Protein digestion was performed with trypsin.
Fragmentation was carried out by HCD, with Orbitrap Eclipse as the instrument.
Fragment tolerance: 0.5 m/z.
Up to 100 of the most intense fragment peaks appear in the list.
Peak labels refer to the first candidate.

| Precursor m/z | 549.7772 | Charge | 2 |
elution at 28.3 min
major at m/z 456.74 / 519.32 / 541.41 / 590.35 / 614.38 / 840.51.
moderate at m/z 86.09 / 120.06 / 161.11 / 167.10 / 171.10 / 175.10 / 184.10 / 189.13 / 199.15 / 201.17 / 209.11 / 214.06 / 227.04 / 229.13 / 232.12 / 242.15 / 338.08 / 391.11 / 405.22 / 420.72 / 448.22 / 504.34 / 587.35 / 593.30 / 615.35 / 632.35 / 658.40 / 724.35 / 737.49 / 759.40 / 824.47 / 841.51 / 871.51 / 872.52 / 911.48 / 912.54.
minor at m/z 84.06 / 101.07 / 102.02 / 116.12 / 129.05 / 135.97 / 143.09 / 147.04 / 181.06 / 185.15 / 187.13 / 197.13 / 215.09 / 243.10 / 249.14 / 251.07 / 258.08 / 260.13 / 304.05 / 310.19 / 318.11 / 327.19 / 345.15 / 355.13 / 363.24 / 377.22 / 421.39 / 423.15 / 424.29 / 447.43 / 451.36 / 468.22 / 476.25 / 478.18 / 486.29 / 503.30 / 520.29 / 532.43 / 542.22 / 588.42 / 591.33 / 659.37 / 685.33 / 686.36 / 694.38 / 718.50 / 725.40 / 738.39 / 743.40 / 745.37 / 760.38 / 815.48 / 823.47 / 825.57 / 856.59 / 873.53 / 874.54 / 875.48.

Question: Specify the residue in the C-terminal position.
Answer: Lysine, symbol K.

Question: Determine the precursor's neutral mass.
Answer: 1097.540 Da, calculated as (m/z − 1.00728) × 2.

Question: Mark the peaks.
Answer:
y1 147.04
y2 310.19
y3 424.29
y4 587.35
y5 658.40
y6 759.40
b2 227.04
y1-H2O 129.05
b2-H2O 209.11
b4-H2O 423.15
a1 102.02
a2 199.15
Imm-L/I 86.09
Imm-Y 135.97
y4 iso1 588.42
y5 iso1 659.37
y6 iso1 760.38

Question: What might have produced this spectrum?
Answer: EPLTAYNYK [firm]

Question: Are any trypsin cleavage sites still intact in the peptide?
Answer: Count: 0.

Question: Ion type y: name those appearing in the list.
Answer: y1, y2, y3, y4, y5 and y6.